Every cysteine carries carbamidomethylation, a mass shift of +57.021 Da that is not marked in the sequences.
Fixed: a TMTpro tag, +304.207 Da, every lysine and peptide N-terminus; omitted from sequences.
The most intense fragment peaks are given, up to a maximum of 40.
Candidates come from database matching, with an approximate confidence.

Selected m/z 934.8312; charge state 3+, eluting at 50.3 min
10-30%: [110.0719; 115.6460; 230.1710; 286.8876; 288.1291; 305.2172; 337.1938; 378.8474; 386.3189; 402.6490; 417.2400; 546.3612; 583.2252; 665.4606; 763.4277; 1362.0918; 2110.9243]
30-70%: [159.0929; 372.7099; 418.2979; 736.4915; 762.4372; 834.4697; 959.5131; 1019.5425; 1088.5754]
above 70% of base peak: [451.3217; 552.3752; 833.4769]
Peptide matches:
* IQSEAWSLVDSSENSEAITK: 90%
Molecular formula: C109[13C]14H198N26[15N]4O43 | Calculated monoisotopic mass: 2801.4580 Da | Intensity explained: 59% | Bond coverage: 9 of 19 | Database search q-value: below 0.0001 | From protein: Aftiphilin (Aftph, Q80WT5) | Protein's organism: Mus musculus | Precursor neutral mass: 2801.472 Da | Stretches of unproven order: S3-E4, S7-E16
Annotation: 159.0929 (Imm-W); 305.2172 (cleaved tag); 418.2979 (b1); 451.3217 (y1); 546.3612 (b2); 552.3752 (y2); 665.4606 (y3); 736.4915 (y4); 762.4372 (b4); 833.4769 (b5); 1019.5425 (b6); 1088.5754 (b7-18)

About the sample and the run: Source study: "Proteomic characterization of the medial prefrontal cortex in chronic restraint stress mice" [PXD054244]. The sample is from Mus musculus. The sample: material: medial prefrontal cortex. Protease for the digest: trypsin. Source instrument: Orbitrap Fusion Lumos.